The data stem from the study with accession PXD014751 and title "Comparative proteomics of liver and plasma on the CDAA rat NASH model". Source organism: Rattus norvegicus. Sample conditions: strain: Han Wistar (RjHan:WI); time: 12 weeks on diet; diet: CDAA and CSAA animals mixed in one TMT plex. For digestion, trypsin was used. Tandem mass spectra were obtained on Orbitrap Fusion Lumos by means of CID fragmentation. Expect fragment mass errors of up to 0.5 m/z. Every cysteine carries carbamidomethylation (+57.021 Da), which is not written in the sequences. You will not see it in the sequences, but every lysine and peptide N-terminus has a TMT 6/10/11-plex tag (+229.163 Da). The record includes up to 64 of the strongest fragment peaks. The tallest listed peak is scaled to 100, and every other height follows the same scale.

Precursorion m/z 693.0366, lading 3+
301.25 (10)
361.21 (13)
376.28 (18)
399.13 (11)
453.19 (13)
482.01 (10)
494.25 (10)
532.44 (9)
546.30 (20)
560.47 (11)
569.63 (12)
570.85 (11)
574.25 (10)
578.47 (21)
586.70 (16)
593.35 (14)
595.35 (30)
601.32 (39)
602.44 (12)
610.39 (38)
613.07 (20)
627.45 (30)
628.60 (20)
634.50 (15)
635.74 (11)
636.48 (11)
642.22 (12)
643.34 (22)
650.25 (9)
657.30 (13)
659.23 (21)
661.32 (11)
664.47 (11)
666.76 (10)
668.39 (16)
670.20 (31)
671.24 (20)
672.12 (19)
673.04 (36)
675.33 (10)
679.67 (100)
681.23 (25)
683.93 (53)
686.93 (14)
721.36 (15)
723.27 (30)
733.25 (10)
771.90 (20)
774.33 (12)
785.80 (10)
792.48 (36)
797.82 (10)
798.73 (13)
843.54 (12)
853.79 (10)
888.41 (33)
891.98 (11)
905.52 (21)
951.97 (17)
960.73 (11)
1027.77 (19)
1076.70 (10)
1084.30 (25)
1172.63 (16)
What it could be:
#1 SYIQAIGNLNDLFHSR, probability 0.99
Modifications: only the fixed ones
Chemical formula: C90[13C]4H146N25[15N]O27
Theoretical neutral mass: 2076.0955 Da
Precursor error: -3.6 ppm
Share of listed intensity explained: 21%
Bonds covered: 10 of 15
Protein: Cytochrome P450 4A10 (Cyp4a10, P08516)
Residues: 215-230
Taxon: Rattus norvegicus
Explained peaks: b5 792.48, y7 888.41, b9 2+ 595.35, y11 2+ or b10-H2O 2+ 643.34, b6 905.52, y5 659.23, y4 546.30, b15 2+ 951.97, b4 721.36, b3 593.35, y6 774.33, y3 399.13